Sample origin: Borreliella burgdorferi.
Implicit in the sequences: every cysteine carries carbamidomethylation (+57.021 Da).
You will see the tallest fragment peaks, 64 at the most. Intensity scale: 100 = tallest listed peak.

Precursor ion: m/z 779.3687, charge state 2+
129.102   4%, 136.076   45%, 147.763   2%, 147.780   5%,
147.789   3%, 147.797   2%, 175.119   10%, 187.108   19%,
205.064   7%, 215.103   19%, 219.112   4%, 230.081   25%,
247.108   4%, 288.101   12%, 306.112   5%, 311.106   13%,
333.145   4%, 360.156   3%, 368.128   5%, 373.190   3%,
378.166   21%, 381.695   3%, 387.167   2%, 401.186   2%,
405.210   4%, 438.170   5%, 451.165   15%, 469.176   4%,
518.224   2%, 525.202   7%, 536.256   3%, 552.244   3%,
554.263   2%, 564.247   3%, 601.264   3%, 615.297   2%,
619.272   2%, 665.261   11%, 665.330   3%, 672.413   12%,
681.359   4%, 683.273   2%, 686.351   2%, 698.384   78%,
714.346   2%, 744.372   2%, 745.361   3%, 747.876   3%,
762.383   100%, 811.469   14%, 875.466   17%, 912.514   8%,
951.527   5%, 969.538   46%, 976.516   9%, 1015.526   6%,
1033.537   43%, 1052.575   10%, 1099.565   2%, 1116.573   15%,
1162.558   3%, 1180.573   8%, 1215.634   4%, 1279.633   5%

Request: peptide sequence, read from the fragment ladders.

The precursor is at m/z 779.3687, its charge is 2+, and its neutral mass is 1556.723 Da.

y series, read from the C-terminus, beginning at water plus a proton (19.018):
y1 175.119: +156.101 = R
y3 405.210: +230.091 = possibly E + T, or M + V
y4 552.244: +147.034 = M(+15.99)
y5 665.330: +113.086 = L/I
y6 762.383: +97.053 = P
y7 875.466: +113.083 = L/I
y8 976.516: +101.050 = T
y9 1033.537: +57.021 = G
y10 1180.573: +147.036 = M(+15.99)
Going from the last y ion to the whole peptide (MH+): 377.16 = an unresolved gap

Series: b; read from: N-terminus; start: a proton (1.007):
b2 215.103: +214.096 = possibly D + V
b3 378.166: +163.063 = Y
b4 525.202: +147.036 = M(+15.99)
b6 683.273: +158.071 = possibly A + S, or G + T

Combined: <gap 214.096>YM[Oxidation]GTLPLM[Oxidation]<gap 230.091>R. These steps give only the mass of each gap. Read L as L or I.

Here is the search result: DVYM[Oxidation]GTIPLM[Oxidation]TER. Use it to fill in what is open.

DV accounts for the 214.096 gap (calc. 214.095).
TE accounts for the 230.091 gap (calc. 230.090).
Whole peptide: calculated 1556.721 Da, measured 1556.723.

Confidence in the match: firm, 99%
Annotation: 136.076 Y immonium, 175.119 y1, 187.108 a2, 205.064 internal M[Oxidation]G, 215.103 b2, 288.101 internal M[Oxidation]GT-H2O, 306.112 internal M[Oxidation]GT, 311.106 internal YM[Oxidation], 360.156 b3-H2O, 368.128 internal YM[Oxidation]G, 378.166 b3, 381.695 y6^2+, 405.210 y3, 469.176 internal YM[Oxidation]GT, 518.224 b5-CH4SO, 525.202 b4, 552.244 y4, 619.272 b6-CH4SO, 665.261 b6-H2O, 665.330 y5, 683.273 b6, 698.384 y6-CH4SO, 744.372 y6-H2O, 745.361 y6-NH3, 762.383 y6, 811.469 y7-CH4SO, 875.466 y7, 912.514 y8-CH4SO, 969.538 y9-CH4SO, 976.516 y8, 1015.526 y9-H2O, 1033.537 y9, 1116.573 y10-CH4SO, 1162.558 y10-H2O, 1180.573 y10, 1279.633 y11-CH4SO